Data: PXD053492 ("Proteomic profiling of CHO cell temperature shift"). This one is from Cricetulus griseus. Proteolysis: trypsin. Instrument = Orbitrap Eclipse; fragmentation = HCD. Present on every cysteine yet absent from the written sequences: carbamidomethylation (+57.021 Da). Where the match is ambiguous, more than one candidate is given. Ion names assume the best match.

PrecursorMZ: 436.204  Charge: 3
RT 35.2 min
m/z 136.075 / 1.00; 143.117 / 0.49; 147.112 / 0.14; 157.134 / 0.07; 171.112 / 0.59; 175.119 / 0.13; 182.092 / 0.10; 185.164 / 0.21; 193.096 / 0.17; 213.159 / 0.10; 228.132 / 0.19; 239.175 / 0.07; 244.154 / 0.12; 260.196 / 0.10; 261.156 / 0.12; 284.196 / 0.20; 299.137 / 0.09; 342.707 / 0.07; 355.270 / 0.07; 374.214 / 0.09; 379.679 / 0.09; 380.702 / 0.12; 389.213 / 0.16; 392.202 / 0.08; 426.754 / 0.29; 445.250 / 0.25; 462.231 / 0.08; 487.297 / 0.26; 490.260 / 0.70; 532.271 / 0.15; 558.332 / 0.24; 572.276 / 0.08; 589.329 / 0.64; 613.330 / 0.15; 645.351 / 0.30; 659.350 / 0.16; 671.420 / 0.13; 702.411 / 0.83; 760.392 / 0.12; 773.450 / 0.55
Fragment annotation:
136.075  imm(Y)
175.119  y1
193.096  a2
244.154  y4++
380.702  y7++
462.231  y8++
487.297  y4
572.276  y10++
659.350  y6
760.392  y7
Interpretation: YGYYTGDPSKR [90%]
Monoisotopic mass: 1305.5990 Da
Explained intensity: 24%
Backbone bonds with an ion: 6 of 10
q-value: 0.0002
Protein's organism: Cricetulus griseus
Order not fixed by the main ion series: G2-Y3, G6-D7, P8-K10